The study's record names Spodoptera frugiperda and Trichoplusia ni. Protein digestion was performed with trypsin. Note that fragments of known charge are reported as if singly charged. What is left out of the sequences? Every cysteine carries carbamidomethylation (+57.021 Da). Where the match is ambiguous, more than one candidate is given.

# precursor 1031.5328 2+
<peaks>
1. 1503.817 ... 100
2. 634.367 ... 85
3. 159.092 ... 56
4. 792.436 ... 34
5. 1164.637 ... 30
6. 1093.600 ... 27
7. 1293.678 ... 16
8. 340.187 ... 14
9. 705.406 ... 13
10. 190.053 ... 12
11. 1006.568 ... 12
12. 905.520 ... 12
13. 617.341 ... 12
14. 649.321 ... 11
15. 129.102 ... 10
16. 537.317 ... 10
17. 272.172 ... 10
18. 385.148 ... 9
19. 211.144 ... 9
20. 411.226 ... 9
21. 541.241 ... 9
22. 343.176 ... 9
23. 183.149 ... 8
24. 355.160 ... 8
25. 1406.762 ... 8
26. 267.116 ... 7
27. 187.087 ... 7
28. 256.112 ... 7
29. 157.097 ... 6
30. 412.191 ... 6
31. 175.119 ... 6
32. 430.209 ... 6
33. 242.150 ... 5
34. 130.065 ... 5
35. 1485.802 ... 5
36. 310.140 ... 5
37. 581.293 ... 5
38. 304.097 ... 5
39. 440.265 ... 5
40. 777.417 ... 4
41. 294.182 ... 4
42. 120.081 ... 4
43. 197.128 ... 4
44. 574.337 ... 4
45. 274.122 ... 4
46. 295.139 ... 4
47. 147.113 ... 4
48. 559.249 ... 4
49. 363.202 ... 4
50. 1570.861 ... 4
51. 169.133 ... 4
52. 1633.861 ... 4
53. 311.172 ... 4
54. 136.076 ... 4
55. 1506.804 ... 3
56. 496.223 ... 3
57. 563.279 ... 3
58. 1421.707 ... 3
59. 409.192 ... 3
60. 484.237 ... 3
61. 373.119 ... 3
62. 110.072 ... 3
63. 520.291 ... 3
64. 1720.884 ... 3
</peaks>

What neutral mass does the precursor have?
2061.051 Da; that is (m/z − 1.00728) times 2.

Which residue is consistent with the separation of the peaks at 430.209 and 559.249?
Gap 129.040: glutamate (E), residue mass 129.043.

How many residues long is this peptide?
Number of residues: 20.

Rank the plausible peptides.
GVWSEPLEASTISAPPPAPR (confidence 99%)

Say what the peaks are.
175.119 [y1], 272.172 [y2], 440.265 [y4], 537.317 [y5], 634.367 [y6], 705.406 [y7], 792.436 [y8], 905.520 [y9], 1006.568 [y10], 1093.600 [y11], 1164.637 [y12], 1293.678 [y13], 1406.762 [y14], 1503.817 [y15], 157.097 [b2], 343.176 [b3], 430.209 [b4], 559.249 [b5], 520.291 [y5-NH3], 617.341 [y6-NH3], 1485.802 [y15-H2O], 541.241 [b5-H2O], 129.102 [a2], 183.149 [internal PL-CO], 211.144 [internal PL], 340.187 [internal EPL], 363.202 [internal APPP], 411.226 [internal PLEA], 159.092 [imm(W)]